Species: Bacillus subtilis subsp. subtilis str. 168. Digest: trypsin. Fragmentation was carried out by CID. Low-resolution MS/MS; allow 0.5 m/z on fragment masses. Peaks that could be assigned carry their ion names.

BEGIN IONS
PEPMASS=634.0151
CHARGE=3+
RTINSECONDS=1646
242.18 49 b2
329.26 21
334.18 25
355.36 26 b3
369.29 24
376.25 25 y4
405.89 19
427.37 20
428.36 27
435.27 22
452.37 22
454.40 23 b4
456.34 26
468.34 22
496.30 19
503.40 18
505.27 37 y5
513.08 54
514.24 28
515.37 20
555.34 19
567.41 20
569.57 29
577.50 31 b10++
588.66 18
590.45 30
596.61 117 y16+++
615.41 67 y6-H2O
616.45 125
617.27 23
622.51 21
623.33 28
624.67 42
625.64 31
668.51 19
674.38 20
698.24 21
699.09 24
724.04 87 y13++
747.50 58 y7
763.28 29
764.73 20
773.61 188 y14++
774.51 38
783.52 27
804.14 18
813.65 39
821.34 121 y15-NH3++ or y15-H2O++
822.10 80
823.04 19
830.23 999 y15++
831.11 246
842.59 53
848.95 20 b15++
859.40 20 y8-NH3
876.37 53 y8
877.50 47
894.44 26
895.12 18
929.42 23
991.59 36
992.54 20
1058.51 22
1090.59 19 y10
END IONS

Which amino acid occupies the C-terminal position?
Lysine, symbol K.

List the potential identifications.
LKIVKIDVDENQETAGK
Confidence: 99%